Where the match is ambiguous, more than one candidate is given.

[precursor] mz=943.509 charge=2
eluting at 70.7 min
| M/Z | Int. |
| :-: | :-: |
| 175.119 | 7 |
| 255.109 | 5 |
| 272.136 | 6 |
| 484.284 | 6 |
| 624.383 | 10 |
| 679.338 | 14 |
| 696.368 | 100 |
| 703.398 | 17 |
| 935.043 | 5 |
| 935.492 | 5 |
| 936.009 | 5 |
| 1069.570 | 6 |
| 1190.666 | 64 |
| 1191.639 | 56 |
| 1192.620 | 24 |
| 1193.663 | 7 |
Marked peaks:
y1	175.119
y6	703.398
y10	1190.666
b2	272.136
b4	484.284
b6	696.368
b9	1069.570
b2-NH3	255.109
b6-NH3	679.338
What it could be:
1. RDVLPDPLYNSQLVTR (prob. 90%)
Mods: none; Formula: C83H136N24O26; Calculated mass: 1885.0058 Da; Share of listed intensity explained: 67%; Bonds covered: 6 of 15; From protein: Small ribosomal subunit protein uS7 (rpsG, Q04MH8); Position in protein: 10-25; Organism: Streptococcus pneumoniae; Precursor neutral mass: 1885.003 Da

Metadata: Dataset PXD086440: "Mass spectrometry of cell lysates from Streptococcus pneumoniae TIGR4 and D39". The study's record names Streptococcus pneumoniae TIGR4 and Streptococcus pneumoniae D39. Digestion: trypsin. MS instrument: Q Exactive HF.